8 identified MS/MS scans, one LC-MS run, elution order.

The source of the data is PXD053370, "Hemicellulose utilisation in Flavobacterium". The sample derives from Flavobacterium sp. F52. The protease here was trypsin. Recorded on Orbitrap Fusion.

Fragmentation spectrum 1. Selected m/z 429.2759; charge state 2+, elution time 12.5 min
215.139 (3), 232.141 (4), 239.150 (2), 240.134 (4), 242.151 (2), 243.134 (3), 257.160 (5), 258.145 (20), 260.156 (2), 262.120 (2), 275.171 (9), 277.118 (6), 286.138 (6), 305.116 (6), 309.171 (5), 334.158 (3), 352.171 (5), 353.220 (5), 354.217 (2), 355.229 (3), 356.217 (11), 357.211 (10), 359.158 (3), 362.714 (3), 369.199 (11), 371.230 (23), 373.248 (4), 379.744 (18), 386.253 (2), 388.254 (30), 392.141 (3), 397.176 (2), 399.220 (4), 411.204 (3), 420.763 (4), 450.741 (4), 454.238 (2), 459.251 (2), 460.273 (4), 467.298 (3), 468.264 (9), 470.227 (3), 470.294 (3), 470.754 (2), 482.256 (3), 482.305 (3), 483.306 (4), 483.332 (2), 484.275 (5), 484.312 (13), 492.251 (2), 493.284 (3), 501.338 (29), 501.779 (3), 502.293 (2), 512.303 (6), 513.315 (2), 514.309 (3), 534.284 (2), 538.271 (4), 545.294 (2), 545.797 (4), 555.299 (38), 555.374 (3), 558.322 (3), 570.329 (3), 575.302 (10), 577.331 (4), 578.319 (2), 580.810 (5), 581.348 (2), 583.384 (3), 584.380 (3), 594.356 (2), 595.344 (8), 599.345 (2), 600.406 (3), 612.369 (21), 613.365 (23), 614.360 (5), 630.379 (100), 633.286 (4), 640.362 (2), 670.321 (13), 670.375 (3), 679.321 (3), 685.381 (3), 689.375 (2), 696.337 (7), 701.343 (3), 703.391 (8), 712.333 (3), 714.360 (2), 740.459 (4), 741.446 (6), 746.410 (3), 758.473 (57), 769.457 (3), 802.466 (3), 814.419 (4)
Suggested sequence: VKEILQK [99%]
Backbone bonds with an ion: 6 of 6; Neutral mass: 856.537 Da
Explained peaks:
ion	m/z
int. EI-CO	215.139
int. LQ	242.151
int. EI	243.134
y2-H2O	257.160
y2-NH3	258.145
y2	275.171
b6(2+)	356.217
b3	357.211
y3-NH3	371.230
y6(2+)	379.744
y3	388.254
precursor-NH3(2+)	420.763
b4	470.294
int. EILQ	484.275
y4-NH3	484.312
y4	501.338
b5	583.384
y5-H2O	612.369
y5	630.379
y6-H2O	740.459
y6-NH3	741.446
y6	758.473

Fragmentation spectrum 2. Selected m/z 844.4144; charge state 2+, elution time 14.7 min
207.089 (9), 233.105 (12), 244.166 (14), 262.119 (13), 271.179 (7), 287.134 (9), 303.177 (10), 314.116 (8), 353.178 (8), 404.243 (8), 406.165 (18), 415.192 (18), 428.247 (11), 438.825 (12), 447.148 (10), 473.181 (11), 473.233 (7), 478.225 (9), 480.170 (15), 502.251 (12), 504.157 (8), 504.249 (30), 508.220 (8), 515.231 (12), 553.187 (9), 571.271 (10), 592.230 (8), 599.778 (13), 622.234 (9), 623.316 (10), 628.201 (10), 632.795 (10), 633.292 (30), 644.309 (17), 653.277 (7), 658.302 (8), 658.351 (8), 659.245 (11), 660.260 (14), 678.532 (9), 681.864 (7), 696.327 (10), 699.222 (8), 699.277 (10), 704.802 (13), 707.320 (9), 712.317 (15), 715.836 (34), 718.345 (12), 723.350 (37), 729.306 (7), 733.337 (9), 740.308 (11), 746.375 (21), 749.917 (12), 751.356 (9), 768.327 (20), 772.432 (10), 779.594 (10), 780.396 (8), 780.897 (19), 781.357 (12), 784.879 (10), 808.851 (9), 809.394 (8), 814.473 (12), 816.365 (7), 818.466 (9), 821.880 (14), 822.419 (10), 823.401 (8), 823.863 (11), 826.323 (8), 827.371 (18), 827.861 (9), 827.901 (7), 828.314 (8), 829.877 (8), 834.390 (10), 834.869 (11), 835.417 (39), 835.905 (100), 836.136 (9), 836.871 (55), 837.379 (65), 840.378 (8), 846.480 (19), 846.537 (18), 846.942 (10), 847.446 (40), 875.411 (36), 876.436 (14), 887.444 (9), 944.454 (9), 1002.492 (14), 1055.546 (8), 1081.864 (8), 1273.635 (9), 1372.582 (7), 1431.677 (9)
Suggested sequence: ELQEANKELEQSNR [90%]
Backbone bonds with an ion: 6 of 13; Neutral mass: 1686.814 Da
Explained peaks:
ion	m/z
b3-H2O	353.178
y4	504.249
b5	571.271
y5	633.292
y12(2+)	723.350
y6	746.375
precursor-NH3(2+)	835.905
y7	875.411

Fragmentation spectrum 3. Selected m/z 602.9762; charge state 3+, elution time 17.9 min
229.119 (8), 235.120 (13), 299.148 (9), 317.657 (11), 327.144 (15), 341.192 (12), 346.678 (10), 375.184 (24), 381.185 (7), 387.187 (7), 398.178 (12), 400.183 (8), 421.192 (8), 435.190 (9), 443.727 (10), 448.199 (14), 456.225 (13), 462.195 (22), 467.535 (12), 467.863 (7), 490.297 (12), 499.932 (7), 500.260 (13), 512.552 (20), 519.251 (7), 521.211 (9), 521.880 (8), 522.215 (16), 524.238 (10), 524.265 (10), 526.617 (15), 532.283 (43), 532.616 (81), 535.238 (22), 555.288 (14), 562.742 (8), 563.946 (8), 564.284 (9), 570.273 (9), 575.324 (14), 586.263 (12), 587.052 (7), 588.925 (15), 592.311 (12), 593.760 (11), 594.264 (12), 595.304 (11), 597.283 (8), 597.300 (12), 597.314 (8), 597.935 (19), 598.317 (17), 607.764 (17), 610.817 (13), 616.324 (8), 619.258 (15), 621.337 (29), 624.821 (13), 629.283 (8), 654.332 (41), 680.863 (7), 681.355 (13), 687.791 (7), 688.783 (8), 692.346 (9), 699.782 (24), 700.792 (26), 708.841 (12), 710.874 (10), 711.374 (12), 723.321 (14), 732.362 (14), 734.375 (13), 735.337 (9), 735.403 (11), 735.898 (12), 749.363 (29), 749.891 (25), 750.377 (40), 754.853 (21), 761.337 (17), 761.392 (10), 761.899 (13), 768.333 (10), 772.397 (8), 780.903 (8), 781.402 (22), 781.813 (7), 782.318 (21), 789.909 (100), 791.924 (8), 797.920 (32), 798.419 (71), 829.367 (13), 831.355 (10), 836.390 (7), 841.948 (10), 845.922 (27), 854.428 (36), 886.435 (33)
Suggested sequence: VEGTISKNDLEMASGKK [99%]
Backbone bonds with an ion: 9 of 16; Neutral mass: 1805.907 Da
Explained peaks:
ion	m/z
b2	229.119
b4	387.187
y5	490.297
precursor-NH3(3+)	597.300
y11(2+)	610.817
y6	621.337
y12(2+)	654.332
y13(2+)	710.874
y13(2+) isotope	711.374
y7-H2O	732.362
y7	750.377
y14(2+)	761.392
y14(2+) isotope	761.899
y15-H2O(2+)	780.903
y15-NH3(2+)	781.402
y15(2+)	789.909
y16-NH3(2+)	845.922
y16(2+)	854.428

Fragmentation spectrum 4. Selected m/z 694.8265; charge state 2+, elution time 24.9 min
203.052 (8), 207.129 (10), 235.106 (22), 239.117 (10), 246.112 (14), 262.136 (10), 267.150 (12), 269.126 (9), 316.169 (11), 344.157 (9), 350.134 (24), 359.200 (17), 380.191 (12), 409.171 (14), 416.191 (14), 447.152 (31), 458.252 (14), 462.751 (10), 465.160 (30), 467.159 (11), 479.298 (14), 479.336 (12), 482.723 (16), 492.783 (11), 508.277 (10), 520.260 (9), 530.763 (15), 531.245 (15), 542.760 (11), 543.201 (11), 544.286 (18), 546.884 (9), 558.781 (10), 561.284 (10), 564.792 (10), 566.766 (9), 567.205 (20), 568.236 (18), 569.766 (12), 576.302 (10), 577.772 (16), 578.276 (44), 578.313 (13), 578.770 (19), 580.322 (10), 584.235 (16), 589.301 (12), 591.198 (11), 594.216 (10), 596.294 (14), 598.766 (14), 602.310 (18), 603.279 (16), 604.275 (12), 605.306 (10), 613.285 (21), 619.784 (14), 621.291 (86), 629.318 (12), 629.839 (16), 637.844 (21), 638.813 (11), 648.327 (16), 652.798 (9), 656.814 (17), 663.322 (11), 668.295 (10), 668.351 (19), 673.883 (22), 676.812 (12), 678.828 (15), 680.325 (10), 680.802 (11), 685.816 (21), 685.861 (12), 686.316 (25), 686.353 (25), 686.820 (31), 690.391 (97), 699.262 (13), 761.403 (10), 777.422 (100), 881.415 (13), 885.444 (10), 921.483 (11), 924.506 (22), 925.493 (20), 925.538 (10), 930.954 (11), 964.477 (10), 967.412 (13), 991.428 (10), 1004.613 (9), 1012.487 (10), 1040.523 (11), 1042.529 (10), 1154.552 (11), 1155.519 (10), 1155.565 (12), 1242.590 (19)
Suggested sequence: FSDDFSPNGFKK [99%]
Backbone bonds with an ion: 7 of 11; Neutral mass: 1387.638 Da
Explained peaks:
ion	m/z
b2	235.106
int. PNG	269.126
b3	350.134
int. PNGF	416.191
b4-H2O	447.152
y8(2+)	462.751
b4	465.160
y4	479.298
y9(2+)	520.260
int. PNGFK	544.286
y10(2+)	577.772
b5-H2O	594.216
y11(2+)	621.291
precursor-H2O(2+)	685.816
precursor-NH3(2+)	686.316
precursor-NH3(2+) isotope	686.820
y6	690.391
b6	699.262
y7	777.422
y8	924.506
y10	1154.552
y10 isotope	1155.565

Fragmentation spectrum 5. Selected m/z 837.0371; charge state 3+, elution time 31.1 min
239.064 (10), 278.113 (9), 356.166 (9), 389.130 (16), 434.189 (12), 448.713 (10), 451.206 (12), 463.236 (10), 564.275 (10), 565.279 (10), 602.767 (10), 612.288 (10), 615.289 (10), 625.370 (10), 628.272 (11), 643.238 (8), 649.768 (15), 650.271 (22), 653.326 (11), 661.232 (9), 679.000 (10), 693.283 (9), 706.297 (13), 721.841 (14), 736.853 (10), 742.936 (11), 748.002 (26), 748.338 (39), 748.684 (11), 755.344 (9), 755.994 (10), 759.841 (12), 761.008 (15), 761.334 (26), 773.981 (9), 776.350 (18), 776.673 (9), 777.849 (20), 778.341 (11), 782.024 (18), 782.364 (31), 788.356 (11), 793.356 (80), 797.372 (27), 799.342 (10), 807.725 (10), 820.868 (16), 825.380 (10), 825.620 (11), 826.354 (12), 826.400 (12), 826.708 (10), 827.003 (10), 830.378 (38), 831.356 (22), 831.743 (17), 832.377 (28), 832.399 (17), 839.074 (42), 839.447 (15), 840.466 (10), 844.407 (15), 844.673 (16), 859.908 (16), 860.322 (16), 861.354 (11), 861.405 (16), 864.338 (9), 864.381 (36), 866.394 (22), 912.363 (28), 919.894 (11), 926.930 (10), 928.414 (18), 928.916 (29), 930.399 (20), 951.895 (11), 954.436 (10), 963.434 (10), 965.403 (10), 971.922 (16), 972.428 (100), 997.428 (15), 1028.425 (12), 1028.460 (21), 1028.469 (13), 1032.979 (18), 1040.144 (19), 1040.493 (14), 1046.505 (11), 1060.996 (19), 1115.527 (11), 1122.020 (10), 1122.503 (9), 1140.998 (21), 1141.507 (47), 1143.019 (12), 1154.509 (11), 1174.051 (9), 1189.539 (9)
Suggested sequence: MPC[Carbamidomethyl]GGGTQAGPFHSQTNEAWFTK [90%]
Backbone bonds with an ion: 8 of 22; Neutral mass: 2508.089 Da
Explained peaks:
ion	m/z
b3	389.130
y4-NH3	564.275
b7-H2O	643.238
b13(2+)	649.768
b13(2+) isotope	650.271
b7	661.232
b14(2+)	693.283
y12(2+)	748.338
y13-NH3(2+)	788.356
y22(3+)	793.356
b16-NH3(2+)	799.342
y14(2+)	825.380
precursor-NH3(3+)	831.356
b9	860.322
y20(2+)	1060.996
y21(2+)	1140.998
y21(2+) isotope	1141.507
y22(2+)	1189.539

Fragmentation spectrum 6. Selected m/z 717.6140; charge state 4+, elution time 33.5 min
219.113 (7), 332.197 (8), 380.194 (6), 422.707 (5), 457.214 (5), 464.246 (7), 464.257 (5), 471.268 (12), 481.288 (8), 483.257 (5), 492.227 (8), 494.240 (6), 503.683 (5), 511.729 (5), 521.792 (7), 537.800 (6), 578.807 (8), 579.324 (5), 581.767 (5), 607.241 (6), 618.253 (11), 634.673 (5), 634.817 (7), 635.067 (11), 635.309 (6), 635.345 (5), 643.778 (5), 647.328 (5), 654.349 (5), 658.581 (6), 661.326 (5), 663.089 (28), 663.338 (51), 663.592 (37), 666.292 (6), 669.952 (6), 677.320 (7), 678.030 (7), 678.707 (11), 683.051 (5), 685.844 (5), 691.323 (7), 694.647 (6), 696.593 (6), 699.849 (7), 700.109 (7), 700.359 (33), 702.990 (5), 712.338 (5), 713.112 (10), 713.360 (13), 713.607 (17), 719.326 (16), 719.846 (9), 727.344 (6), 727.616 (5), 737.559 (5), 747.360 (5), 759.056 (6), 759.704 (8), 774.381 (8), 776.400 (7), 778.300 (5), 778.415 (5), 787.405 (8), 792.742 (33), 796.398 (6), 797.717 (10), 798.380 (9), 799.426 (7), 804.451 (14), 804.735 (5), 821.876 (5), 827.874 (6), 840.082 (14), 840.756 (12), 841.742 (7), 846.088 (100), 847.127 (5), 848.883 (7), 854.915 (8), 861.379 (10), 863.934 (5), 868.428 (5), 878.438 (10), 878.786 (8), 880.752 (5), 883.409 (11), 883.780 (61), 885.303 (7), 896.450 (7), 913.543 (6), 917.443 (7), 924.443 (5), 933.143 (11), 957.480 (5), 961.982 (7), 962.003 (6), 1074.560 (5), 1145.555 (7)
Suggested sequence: AFIC[Carbamidomethyl]TQDLKDKDYINTHNLVMVTK [90%]
Backbone bonds with an ion: 11 of 23; Neutral mass: 2866.427 Da
Explained peaks:
ion	m/z
b2	219.113
b3	332.197
int. HNLV	464.257
y8(2+)	471.268
b4	492.227
y9(2+)	521.792
y10(2+)	578.807
y21(4+)	634.817
y21(4+) isotope	635.067
y11(2+)	635.345
y22(4+)	663.089
y22(4+) isotope	663.338
y22(4+) 2nd isotope	663.592
y17(3+)	678.030
y23(4+)	699.849
precursor-H2O(4+)	713.112
precursor-NH3(4+)	713.360
precursor-NH3(4+) isotope	713.607
y19(3+)	759.056
y20(3+)	792.742
y7	804.451
y21(3+)	846.088
y22(3+)	883.780

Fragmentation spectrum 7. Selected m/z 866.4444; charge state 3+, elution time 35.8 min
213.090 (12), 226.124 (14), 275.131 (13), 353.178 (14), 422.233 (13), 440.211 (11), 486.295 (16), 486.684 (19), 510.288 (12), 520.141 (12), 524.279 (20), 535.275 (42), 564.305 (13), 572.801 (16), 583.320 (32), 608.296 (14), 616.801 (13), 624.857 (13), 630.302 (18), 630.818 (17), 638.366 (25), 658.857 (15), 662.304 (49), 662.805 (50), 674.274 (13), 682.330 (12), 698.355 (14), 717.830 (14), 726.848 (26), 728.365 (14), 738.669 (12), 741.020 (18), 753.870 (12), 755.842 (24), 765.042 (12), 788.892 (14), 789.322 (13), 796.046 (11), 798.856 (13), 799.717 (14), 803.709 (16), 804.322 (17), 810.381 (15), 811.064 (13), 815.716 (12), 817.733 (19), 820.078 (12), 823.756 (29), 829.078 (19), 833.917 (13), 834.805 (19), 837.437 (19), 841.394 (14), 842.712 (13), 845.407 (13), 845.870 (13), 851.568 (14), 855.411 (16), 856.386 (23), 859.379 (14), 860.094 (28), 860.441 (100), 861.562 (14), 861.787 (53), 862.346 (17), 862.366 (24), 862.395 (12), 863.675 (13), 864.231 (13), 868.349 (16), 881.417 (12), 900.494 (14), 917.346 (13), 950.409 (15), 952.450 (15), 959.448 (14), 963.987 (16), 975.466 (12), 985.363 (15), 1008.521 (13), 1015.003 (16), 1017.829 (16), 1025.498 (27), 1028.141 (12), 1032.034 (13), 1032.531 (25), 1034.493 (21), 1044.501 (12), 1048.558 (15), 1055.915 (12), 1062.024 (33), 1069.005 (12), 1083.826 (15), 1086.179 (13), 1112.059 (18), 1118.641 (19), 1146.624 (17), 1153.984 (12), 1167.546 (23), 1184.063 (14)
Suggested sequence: RIPTDFIGFVKPLYGNEDHHNK [90%]
Backbone bonds with an ion: 8 of 21; Protein match: Glucose-6-phosphate isomerase (pgi, A0AAC9D3M2); Neutral mass: 2596.311 Da
Explained peaks:
ion	m/z
b7(2+)	422.233
b9(2+)	524.279
y4	535.275
b5	583.320
y11(2+)	662.304
y11(2+) isotope	662.805
y12-NH3(2+)	717.830
precursor-H2O(3+)	860.441
b8	900.494
y8	950.409
b18(2+)	1032.034
b18(2+) isotope	1032.531
a10	1118.641
b10	1146.624

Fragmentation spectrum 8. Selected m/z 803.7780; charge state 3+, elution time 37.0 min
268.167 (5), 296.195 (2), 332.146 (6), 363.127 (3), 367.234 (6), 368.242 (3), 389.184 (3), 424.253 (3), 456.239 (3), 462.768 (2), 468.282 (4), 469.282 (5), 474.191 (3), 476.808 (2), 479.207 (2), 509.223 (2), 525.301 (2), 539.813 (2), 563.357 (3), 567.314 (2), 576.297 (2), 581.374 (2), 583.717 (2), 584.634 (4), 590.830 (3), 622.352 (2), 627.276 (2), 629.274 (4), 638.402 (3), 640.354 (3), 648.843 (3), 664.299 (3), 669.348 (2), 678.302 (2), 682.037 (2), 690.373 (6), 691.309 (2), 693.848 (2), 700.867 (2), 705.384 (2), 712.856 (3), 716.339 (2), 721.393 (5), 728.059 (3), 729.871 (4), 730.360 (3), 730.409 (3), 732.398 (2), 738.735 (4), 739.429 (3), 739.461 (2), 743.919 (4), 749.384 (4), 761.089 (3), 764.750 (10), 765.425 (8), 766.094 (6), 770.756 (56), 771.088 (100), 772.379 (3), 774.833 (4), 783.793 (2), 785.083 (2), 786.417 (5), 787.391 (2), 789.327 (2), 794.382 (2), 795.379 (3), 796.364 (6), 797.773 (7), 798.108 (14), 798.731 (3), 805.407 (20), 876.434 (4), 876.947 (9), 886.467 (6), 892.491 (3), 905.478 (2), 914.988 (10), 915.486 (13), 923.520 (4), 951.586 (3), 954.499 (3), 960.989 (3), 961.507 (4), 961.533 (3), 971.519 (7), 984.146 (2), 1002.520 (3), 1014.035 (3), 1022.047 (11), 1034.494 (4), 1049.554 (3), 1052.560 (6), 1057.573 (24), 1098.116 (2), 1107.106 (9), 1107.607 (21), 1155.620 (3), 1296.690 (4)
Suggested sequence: VPVATIGTVLYDKEGTEFTIKK [99%]
Backbone bonds with an ion: 14 of 21; Neutral mass: 2408.312 Da
Explained peaks:
ion	m/z
int. PVA	268.167
b3	296.195
b4	367.234
b5	468.282
b6-H2O	563.357
b6	581.374
y10(2+)	590.830
y19(3+)	705.384
y12(2+)	729.871
b8	739.429
b14(2+)	743.919
y21(3+)	770.756
y21(3+) isotope	771.088
y13(2+)	786.417
precursor-H2O(3+)	797.773
precursor-NH3(3+)	798.108
y15(2+)	886.467
y16(2+)	914.988
y16(2+) isotope	915.486
y8	923.520
b10	951.586
b18(2+)	960.989
y17(2+)	971.519
b19-H2O(2+)	1002.520
y18(2+)	1022.047
y9	1052.560
y19(2+)	1057.573
y20-H2O(2+)	1098.116
y20(2+)	1107.106
y20(2+) isotope	1107.607
y21(2+)	1155.620